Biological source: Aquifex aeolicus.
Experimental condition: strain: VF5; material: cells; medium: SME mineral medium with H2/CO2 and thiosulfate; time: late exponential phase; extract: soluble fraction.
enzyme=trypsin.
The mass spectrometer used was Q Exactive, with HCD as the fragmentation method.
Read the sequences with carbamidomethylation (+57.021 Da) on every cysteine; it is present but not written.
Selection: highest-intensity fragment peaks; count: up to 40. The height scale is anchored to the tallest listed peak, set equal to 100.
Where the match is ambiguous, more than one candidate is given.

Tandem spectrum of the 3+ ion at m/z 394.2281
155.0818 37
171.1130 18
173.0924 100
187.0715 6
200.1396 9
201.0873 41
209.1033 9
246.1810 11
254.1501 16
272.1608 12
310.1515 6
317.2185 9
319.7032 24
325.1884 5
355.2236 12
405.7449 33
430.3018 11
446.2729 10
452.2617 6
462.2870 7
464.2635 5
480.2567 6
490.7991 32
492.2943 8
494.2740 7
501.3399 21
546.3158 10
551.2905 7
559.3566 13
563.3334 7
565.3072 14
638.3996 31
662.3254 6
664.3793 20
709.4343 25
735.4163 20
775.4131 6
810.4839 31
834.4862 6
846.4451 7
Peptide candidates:
1. AEGLTAHALAVK | high
Modified residues: none; Elemental formula: C52H89N15O16; Theoretical neutral mass: 1179.6612 Da; Precursor error: +1.1 ppm; Bonds covered: 9 of 11; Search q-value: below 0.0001; From protein: Histidinol dehydrogenase (hisD, O66976); Location: 410-421; Measured neutral mass: 1179.662 Da; Stretches of unproven order: A1-E2, V11-K12
Labelled peaks: a2 173.0924 | b2 201.0873 | y8^2 405.7449 | y10^2 490.7991 | y8 810.4839 | y6 638.3996 | y7 709.4343 | y6^2 319.7032 | y5 501.3399 | internal-GL 171.1130 | internal-GLT-H2O 254.1501 | y7^2 355.2236 | internal-GLT 272.1608 | y4 430.3018 | y2 246.1810 | y11-H2O^2 546.3158 | y3 317.2185 | internal-AH 209.1033 | b9-H2O 846.4451 | y9^2 462.2870 | b7-H2O 662.3254 | internal-EG 187.0715 | internal-TAH 310.1515